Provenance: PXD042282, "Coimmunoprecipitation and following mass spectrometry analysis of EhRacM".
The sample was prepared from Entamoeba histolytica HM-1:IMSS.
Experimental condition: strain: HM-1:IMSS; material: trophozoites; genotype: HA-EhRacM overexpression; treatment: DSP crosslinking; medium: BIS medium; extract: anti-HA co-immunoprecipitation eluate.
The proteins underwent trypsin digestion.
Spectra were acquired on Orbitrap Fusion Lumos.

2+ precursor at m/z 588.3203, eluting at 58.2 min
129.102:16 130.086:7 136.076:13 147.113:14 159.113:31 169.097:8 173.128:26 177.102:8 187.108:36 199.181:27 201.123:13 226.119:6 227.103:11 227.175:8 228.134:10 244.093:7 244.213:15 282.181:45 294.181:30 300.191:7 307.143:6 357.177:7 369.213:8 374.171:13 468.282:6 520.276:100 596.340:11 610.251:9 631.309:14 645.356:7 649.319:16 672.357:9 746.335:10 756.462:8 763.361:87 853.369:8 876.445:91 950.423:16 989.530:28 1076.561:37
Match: VSIINEPEFK
Conf.: 99%
Elemental formula: C54H86N12O17
Theoretical neutral mass: 1174.6234 Da
Precursor mass error: +2.3 ppm
Bond coverage: 8 of 9
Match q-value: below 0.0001
From protein: Glycosyltransferase, putative (EHI_085980, C4M353)
Protein positions: 68-77
Protein's organism: Entamoeba histolytica
Order not fixed by the main ion series: P7-E8
Peaks accounted for:
129.102 16 y1-18
130.086 7 y1-17
136.076 13 ?
147.113 14 y1
159.113 31 a2
169.097 8 b2-18
173.128 26 internal SI-28
177.102 8 ?
187.108 36 b2
199.181 27 internal II-28
201.123 13 internal SI
226.119 6 ?
227.103 11 internal EP
227.175 8 internal II
228.134 10 internal IN
244.093 7 internal NE
244.213 15 ?
282.181 45 b3-18
294.181 30 y2
300.191 7 b3
307.143 6 ?
357.177 7 internal INE
369.213 8 ?
374.171 13 internal PEF
468.282 6 ?
520.276 100 y4
596.340 11 ?
610.251 9 ?
631.309 14 y5-18
645.356 7 ?
649.319 16 y5
672.357 9 ?
746.335 10 y6-17
756.462 8 ?
763.361 87 y6
853.369 8 ?
876.445 91 y7
950.423 16 ?
989.530 28 y8
1076.561 37 y9